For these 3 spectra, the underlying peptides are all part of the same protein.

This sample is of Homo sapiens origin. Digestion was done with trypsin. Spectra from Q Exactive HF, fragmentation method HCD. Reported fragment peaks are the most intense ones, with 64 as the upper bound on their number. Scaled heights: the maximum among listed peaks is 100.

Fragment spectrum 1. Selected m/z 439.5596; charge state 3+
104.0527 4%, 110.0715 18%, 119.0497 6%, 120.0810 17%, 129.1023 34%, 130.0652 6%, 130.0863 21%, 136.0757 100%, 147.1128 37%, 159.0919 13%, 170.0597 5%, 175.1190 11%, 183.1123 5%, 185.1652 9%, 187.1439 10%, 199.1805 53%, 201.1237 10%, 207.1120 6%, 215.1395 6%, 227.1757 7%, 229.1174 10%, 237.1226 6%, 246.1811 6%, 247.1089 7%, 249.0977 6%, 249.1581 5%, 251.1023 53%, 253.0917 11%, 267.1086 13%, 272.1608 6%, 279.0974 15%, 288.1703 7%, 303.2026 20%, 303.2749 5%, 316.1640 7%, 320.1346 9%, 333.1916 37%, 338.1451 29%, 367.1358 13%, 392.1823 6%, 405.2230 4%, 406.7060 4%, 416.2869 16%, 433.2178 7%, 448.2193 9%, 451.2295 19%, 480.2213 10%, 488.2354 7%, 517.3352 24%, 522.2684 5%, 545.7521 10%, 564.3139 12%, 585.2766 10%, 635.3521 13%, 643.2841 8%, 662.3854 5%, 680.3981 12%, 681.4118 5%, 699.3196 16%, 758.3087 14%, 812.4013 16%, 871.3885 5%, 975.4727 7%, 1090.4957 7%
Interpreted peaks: 147.1128 (y1), 333.1916 (y2), 448.2193 (y3), 585.2766 (y4), 699.3196 (y5), 812.4013 (y6), 406.7060 (y6++), 975.4727 (y7), 488.2354 (y7++), 1090.4957 (y8), 545.7521 (y8++), 227.1757 (b2), 129.1023 (y1-H2O), 130.0863 (y1-NH3), 316.1640 (y2-NH3), 199.1805 (a2), 201.1237 (internal-LD-CO), 229.1174 (internal-LD), 251.1023 (internal-DY-CO), 253.0917 (internal-HD), 279.0974 (internal-DY), 367.1358 (internal-NHD), 392.1823 (internal-LDY), 480.2213 (internal-LNHD), 110.0715 (H immonium), 136.0757 (Y immonium), 159.0919 (W immonium)
Putative peptide: LLDYLNHDWK
Confidence: near certain
Probable co-eluting peptide: EHALLAYTLGVK/3 at m/z 438.92, with 246.1811 (y2), 267.1086 (b2), 303.2026 (y3), 338.1451 (b3), 416.2869 (y4), 451.2295 (b4), 517.3352 (y5), 564.3139 (b5), 635.3521 (b6), 680.3981 (y6)

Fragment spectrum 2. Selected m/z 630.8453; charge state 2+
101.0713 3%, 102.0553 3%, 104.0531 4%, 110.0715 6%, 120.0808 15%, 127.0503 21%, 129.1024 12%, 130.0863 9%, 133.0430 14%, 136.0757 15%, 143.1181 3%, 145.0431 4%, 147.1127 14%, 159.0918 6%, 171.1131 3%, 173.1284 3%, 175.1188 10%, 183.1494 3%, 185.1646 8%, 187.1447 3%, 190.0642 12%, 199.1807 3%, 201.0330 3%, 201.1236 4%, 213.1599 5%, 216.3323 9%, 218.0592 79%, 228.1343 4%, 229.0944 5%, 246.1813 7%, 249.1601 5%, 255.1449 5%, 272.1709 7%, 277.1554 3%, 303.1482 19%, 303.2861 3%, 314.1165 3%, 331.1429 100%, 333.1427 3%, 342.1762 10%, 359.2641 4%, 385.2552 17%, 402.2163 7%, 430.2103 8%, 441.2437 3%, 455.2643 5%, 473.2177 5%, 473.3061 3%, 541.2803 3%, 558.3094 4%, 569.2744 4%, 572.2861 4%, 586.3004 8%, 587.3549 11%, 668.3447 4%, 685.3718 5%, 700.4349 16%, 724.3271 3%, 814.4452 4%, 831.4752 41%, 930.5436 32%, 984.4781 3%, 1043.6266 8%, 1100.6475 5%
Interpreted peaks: 147.1127 (y1), 246.1813 (y2), 359.2641 (y3), 473.3061 (y4), 587.3549 (y5), 700.4349 (y6), 831.4752 (y7), 930.5436 (y8), 1043.6266 (y9), 1100.6475 (y10), 218.0592 (b2), 331.1429 (b3), 430.2103 (b4), 129.1024 (y1-H2O), 130.0863 (y1-NH3), 814.4452 (y7-NH3), 133.0430 (a1), 190.0642 (a2), 303.1482 (a3), 402.2163 (a4), 143.1181 (internal-GL-CO), 171.1131 (internal-GL), 185.1646 (internal-LV-CO), 213.1599 (internal-LV), 228.1343 (internal-LN), 229.0944 (internal-NN), 342.1762 (internal-LNN), 441.2437 (internal-NNLV), 455.2643 (internal-LNNL), 473.2177 (internal-MLNN), 104.0531 (M immonium)
Putative peptide: C(+57.02)GLVMLNNLVK
Confidence: near certain

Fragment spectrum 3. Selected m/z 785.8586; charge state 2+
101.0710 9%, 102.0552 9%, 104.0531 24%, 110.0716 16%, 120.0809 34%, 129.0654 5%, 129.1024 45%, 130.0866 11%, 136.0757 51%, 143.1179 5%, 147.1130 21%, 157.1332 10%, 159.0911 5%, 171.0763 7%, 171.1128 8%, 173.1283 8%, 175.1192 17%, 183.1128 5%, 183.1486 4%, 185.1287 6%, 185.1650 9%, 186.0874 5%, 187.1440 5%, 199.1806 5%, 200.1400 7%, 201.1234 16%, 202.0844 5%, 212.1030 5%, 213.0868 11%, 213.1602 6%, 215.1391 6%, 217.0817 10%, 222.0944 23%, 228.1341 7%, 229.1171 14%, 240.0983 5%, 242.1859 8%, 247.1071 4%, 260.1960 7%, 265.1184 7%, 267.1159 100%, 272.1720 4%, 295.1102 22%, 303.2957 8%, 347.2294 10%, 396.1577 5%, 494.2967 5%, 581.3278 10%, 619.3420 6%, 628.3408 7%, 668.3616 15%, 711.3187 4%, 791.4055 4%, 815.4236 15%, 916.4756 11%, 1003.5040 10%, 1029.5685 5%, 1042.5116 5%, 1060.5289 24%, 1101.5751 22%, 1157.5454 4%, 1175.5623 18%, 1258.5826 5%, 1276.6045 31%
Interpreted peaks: 147.1130 (y1), 260.1960 (y2), 347.2294 (y3), 494.2967 (y4), 581.3278 (y5), 668.3616 (y6), 815.4236 (y7), 916.4756 (y8), 1003.5040 (y9), 1060.5289 (y10), 1175.5623 (y11), 1276.6045 (y12), 295.1102 (b2), 396.1577 (b3), 129.1024 (y1-H2O), 130.0866 (y1-NH3), 242.1859 (y2-H2O), 1042.5116 (y10-H2O), 1157.5454 (y11-H2O), 1258.5826 (y12-H2O), 267.1159 (a2), 173.1283 (internal-SL-CO), 183.1128 (internal-SL-H2O), 201.1234 (internal-SL), 217.0817 (internal-TD), 247.1071 (internal-YT-H2O), 265.1184 (internal-YT), 104.0531 (M immonium), 120.0809 (F immonium), 136.0757 (Y immonium)
Putative peptide: MYTDGSTFSSFSLK
Confidence: near certain

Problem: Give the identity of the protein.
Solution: Intermembrane lipid transfer protein VPS13A (VPS13A, Q96RL7).